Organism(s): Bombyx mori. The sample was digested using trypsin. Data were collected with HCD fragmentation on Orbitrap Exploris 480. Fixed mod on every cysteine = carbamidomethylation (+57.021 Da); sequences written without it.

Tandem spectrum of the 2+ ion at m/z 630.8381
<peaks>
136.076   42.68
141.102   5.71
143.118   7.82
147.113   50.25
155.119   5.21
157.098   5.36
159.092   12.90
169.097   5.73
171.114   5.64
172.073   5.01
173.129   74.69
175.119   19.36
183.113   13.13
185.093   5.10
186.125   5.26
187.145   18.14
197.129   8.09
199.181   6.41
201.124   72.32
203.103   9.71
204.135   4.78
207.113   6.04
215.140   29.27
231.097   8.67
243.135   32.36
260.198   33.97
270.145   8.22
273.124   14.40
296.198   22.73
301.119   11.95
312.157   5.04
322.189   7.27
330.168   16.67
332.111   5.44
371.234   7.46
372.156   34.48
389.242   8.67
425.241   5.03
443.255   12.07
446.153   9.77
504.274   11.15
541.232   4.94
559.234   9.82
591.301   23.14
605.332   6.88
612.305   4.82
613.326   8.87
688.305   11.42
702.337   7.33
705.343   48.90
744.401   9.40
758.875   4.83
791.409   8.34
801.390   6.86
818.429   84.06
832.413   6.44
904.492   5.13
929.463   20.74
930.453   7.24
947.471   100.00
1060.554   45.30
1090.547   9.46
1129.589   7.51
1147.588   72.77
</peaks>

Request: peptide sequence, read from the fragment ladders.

The neutral mass calculated from the precursor m/z 630.8381 and charge 2+ is 1259.662 Da.

y series from the C-terminal end, starting value H2O + H+ (19.018):
y1 147.113: +128.095 = K
y2 260.198: +113.085 = L/I
y3 389.242: +129.044 = E
y5 591.301: +202.059 = maybe A + M, or D + S; order not shown
y6 705.343: +114.042 = N
y7 818.429: +113.086 = L/I
y8 947.471: +129.042 = E
y9 1060.554: +113.083 = L/I
y10 1147.588: +87.034 = S
MH+ minus the last y ion: 113.08 = L/I

Stepping through the b ions from the N-terminus, beginning from a proton (1.007):
b2 201.124: +200.117 = maybe L/I + S, or T + V; order not shown
b4 443.255: +242.131 = maybe E + L/I, or K + N; order not shown

Sequence with mass gaps: LSLELN<gap 202.059>ELK. Any L could be I.

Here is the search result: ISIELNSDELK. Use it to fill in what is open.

202.059: SD, 202.059 by calculation
The whole peptide comes to 1259.661 Da, against 1259.662 measured.

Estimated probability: 99%
Fragment ions:
- y1, 147.113
- a2, 173.129
- b2-H2O, 183.113
- b2, 201.124
- int(IE-CO), 215.140
- int(IE), 243.135
- y2, 260.198
- b3-H2O, 296.198
- int(SIE-H2O), 312.157
- int(SIE), 330.168
- int(SDE), 332.111
- y3-H2O, 371.234
- y3, 389.242
- b4-H2O, 425.241
- b4, 443.255
- int(NSDE), 446.153
- y5, 591.301
- y6, 705.343
- y7, 818.429
- y8-H2O, 929.463
- y8-NH3, 930.453
- y8, 947.471
- y9, 1060.554
- y10, 1147.588